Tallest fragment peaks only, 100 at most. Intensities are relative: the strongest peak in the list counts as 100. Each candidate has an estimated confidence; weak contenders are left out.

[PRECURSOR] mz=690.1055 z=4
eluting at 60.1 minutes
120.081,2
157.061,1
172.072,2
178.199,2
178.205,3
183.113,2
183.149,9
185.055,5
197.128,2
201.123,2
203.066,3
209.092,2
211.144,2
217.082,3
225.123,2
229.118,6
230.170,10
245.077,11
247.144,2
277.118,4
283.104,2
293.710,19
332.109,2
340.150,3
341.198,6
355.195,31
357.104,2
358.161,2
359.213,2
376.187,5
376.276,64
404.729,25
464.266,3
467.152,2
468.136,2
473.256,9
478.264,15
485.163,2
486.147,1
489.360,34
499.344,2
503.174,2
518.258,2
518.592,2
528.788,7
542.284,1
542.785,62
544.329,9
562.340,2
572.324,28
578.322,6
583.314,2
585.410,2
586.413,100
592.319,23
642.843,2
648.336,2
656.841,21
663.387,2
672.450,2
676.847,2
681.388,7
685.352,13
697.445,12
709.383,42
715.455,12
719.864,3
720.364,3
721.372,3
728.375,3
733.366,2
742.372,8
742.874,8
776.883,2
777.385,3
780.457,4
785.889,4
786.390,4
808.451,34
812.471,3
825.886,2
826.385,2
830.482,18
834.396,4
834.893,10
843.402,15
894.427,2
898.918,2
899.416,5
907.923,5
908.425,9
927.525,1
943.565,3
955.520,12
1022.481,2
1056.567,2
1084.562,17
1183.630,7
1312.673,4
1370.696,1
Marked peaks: y1 (376.276), y2 (489.360), y3 (586.413), y3^2 (293.710), y4 (715.455), y5 (830.482), y6 (943.565), b1 (359.213), b2 (473.256), b3 (572.324), b4 (709.383), b4^2 (355.195), b5 (808.451), b5^2 (404.729), b6 (955.520), b6^2 (478.264), b7 (1084.562), b7^2 (542.785), b8 (1183.630), b8^2 (592.319), b9 (1312.673), b9^2 (656.841), b10^2 (685.352), b11^2 (742.372), b12^2 (785.889), b13^2 (843.402), b14^2 (907.923), y4-18 (697.445), y5-18 (812.471), y10-18 (1370.696), b8-18^2 (583.314), b11-18^2 (733.366), b12-18^2 (776.883), b13-18^2 (834.396), b13-17^2 (834.893), b14-18^2 (898.918), b14-17^2 (899.416), a3 (544.329), a4 (681.388), a5 (780.457), a6 (927.525), a7 (1056.567), GN internal (172.072), PI-28 internal (183.149), SD-18 internal (185.055), EV-28 internal (201.123), SD internal (203.066), PI internal (211.144), DE-28 internal (217.082), EV internal (229.118), DE internal (245.077), VF internal (247.144), FE internal (277.118), SDE internal (332.109), EVE-18 internal (340.150), EVE internal (358.161), VFE internal (376.187), Imm-F (120.081), tag ion (230.170), b11^2 13C (742.874), b12-18^2 13C (777.385), b12^2 13C (786.390), b14^2 13C (908.425)
Best candidate: [TMT6plex]-ENVHVFEVEGNSDELDEPIK[TMT6plex]
Est. probability: 99%
Calculated mass: 2756.3910 Da
Precursor error: +0.7 ppm
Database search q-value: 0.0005
Source protein: Threonine synthase-like 2 (Thnsl2, Q80W22)
Observed mass: 2756.393 Da
Order not fixed by the main ion series: none

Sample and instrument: Sampled organism(s): Mus musculus. Recorded for this sample: run type: fraction series; material: liver; genotype: Hlcs floxed; time: 24 h fasted; tmt mix: eGFP-injected control and iCre-injected Hlcs liver knockout; fraction: 22. Digestion: trypsin. For these measurements the instrument was Orbitrap Fusion Lumos and fragmentation was done by HCD.